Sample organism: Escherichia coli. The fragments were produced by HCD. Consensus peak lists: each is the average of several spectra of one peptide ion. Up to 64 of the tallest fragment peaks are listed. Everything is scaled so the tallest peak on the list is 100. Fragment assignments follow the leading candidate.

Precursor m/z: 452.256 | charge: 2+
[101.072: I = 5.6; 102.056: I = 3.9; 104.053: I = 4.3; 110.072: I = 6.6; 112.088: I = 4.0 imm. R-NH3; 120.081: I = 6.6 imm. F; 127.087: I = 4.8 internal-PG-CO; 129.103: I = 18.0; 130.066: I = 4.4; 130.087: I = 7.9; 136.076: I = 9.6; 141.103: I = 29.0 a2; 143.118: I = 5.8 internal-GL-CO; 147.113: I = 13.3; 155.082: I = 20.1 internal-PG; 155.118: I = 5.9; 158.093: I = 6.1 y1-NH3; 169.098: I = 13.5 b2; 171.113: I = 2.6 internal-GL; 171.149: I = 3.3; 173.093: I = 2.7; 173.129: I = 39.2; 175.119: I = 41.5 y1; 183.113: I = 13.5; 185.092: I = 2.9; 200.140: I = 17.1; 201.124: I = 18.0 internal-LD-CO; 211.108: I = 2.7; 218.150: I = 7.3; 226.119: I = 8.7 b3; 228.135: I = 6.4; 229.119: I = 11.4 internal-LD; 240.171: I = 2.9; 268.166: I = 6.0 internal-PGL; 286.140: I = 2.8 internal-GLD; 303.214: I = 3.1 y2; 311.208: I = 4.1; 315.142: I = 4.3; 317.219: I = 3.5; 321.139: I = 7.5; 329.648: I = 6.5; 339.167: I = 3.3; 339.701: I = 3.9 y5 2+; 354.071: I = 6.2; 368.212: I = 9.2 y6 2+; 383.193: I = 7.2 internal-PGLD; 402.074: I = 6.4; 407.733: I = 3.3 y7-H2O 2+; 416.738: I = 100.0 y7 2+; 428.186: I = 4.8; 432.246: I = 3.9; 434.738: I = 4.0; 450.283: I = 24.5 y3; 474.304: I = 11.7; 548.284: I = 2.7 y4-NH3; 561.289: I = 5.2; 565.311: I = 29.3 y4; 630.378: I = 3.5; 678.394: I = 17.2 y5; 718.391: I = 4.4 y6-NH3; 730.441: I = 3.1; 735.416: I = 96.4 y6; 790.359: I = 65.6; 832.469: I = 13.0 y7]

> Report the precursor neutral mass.
Subtract 1.00728 from the m/z and multiply the result by 2: 902.497 Da.

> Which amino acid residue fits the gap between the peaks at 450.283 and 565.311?
gap=115.028; residue=aspartate (D); residue mass=115.027

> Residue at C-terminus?
Arginine (R)

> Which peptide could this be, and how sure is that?
APGLDFKR 99%

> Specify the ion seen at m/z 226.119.
Ion b3 is the peak at m/z 226.119: the first 3 residues (APG), charge 1+.

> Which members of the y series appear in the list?
y1, y2, y3, y4, y5, y6 and y7.